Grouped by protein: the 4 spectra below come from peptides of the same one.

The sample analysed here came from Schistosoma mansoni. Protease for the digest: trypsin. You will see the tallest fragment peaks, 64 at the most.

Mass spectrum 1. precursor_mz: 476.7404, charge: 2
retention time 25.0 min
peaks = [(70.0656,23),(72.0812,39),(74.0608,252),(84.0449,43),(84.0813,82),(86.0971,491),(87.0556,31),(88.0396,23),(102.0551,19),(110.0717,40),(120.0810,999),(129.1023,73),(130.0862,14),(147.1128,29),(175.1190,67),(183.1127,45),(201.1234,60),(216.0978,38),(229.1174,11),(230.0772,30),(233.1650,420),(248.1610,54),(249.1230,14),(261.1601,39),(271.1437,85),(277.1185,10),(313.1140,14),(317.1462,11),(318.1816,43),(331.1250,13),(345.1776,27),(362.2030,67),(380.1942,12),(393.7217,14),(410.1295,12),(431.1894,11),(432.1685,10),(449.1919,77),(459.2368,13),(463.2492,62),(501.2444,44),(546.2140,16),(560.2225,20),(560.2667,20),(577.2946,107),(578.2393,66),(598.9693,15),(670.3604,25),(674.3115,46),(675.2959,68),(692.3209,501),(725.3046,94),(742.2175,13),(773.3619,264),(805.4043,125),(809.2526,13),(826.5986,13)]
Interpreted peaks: [(74.0608, "imm. T"), (84.0813, "imm. K-NH3"), (86.0971, "imm. L/I"), (87.0556, "imm. N"), (88.0396, "imm. D"), (120.0810, "imm. F"), (129.1023, "y1-H2O"), (130.0862, "y1-NH3"), (147.1128, "y1"), (201.1234, "int LD-CO"), (216.0978, "int NT"), (229.1174, "int LD"), (230.0772, "int DN"), (233.1650, "a2"), (248.1610, "y2"), (261.1601, "b2"), (313.1140, "int DNT-H2O"), (317.1462, "int TNT"), (331.1250, "int DNT"), (345.1776, "y3-NH3"), (362.2030, "y3"), (431.1894, "int NTNT"), (463.2492, "y4"), (560.2667, "y5-NH3"), (577.2946, "y5"), (674.3115, "y6-H2O"), (675.2959, "y6-NH3"), (692.3209, "y6"), (805.4043, "y7")]
Possible identities:
  FLDNTNTK (prob. 0.99)

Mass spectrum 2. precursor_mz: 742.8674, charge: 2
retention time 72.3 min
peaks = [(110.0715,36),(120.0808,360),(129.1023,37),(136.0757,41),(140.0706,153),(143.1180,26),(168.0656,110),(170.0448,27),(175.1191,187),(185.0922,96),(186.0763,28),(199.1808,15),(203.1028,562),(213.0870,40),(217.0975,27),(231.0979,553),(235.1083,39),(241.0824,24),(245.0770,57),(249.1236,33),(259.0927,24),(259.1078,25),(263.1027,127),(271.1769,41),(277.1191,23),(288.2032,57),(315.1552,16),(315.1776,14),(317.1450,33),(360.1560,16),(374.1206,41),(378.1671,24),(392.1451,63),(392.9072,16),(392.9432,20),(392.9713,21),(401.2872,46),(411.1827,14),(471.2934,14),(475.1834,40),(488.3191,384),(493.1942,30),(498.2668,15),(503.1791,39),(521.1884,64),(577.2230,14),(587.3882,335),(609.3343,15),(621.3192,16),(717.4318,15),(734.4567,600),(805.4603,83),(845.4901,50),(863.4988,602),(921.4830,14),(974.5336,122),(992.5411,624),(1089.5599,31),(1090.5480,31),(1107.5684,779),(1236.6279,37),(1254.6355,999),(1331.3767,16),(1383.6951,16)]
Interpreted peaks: [(120.0808, "imm. F"), (175.1191, "y1"), (203.1028, "a2"), (213.0870, "b2-H2O"), (231.0979, "b2"), (235.1083, "int FD-CO"), (241.0824, "int EE-H2O"), (245.0770, "int DE"), (249.1236, "int EF-CO"), (259.0927, "int EE"), (259.1078, "int EF-H2O"), (263.1027, "int FD"), (271.1769, "y2-NH3"), (277.1191, "int EF"), (288.2032, "y2"), (360.1560, "b3-H2O"), (374.1206, "int DEE"), (378.1671, "b3"), (392.1451, "int EFD"), (401.2872, "y3"), (471.2934, "y4-NH3"), (475.1834, "b4-H2O"), (488.3191, "y4"), (493.1942, "b4"), (521.1884, "int EFDE"), (587.3882, "y5"), (717.4318, "y6-NH3"), (734.4567, "y6"), (845.4901, "y7-H2O"), (863.4988, "y7"), (974.5336, "y8-H2O"), (992.5411, "y8"), (1089.5599, "y9-H2O"), (1090.5480, "y9-NH3"), (1107.5684, "y9"), (1236.6279, "y10-H2O"), (1254.6355, "y10")]
Possible identities:
  TEFDEEFVSLLR (prob. 0.99)

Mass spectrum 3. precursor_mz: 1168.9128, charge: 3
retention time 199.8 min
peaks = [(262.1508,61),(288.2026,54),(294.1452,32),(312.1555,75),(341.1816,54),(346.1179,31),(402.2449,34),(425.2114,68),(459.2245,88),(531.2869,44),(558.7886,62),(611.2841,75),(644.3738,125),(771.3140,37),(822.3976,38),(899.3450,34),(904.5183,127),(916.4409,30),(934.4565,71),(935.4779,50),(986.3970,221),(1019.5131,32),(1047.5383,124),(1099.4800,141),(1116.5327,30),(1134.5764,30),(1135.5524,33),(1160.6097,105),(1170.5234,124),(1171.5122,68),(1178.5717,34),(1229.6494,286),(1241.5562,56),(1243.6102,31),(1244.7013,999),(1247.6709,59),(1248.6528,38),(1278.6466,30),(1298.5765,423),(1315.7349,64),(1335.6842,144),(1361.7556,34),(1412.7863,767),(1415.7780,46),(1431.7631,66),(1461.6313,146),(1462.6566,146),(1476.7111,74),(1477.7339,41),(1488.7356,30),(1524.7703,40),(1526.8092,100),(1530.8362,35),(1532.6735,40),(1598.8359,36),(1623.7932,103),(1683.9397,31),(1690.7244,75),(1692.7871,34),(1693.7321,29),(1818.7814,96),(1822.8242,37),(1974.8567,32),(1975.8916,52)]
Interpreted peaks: [(262.1508, "y2"), (346.1179, "int QC(+57.02)G"), (425.2114, "y3"), (611.2841, "y5"), (771.3140, "y6"), (916.4409, "b9-H2O"), (934.4565, "b9"), (986.3970, "y8"), (1047.5383, "b10"), (1099.4800, "y9"), (1160.6097, "b11"), (1170.5234, "y10"), (1229.6494, "b12-H2O"), (1241.5562, "y11"), (1247.6709, "b12"), (1298.5765, "y12"), (1431.7631, "b14"), (1461.6313, "y13"), (1530.8362, "b15"), (1532.6735, "y14"), (1690.7244, "y16"), (1818.7814, "y18")]
Possible identities:
  LPAEHLGDTLLSIAVGVGAGTAYGAALSQC(+57.02)GEYSR (prob. 0.99)

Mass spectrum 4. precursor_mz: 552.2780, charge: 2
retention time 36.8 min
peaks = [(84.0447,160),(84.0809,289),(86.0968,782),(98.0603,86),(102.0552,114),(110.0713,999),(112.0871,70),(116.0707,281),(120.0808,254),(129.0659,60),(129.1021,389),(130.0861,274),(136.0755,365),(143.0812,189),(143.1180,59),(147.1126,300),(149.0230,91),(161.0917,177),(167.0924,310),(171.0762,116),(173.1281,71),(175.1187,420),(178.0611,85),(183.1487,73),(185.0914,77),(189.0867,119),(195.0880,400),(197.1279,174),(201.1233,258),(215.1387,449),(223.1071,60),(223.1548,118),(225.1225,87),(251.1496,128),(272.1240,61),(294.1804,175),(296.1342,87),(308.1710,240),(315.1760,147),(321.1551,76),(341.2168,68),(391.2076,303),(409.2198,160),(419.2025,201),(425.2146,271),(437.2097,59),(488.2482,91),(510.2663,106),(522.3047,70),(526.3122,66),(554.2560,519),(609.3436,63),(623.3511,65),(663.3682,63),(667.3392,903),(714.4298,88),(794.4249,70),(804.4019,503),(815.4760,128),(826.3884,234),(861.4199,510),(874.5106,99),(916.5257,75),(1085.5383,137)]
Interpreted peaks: [(84.0447, "imm. E-H2O"), (86.0968, "imm. L/I"), (102.0552, "a1"), (110.0713, "imm. H"), (112.0871, "imm. R-NH3"), (136.0755, "imm. Y"), (167.0924, "int GH-CO"), (175.1187, "y1"), (195.0880, "int GH"), (215.1387, "a2"), (223.1548, "int HL-CO"), (225.1225, "b2-H2O"), (251.1496, "int HL"), (308.1710, "int LGH"), (321.1551, "y2-NH3"), (409.2198, "a4"), (419.2025, "b4-H2O"), (425.2146, "y3"), (437.2097, "b4"), (554.2560, "y4"), (667.3392, "y5"), (804.4019, "y6"), (861.4199, "y7")]
Possible identities:
  ELGHLESYR (prob. 0.99)

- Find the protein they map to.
  Putative endophilin B1 (A0A3Q0KS21).

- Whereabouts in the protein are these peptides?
  FLDNTNTK (4-11), TEFDEEFVSLLR (29-40), LPAEHLGDTLLSIAVGVGAGTAYGAALSQCGEYSR (93-127), ELGHLESYR (162-170).

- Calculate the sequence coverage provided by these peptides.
  64 of its 255 residues (25%).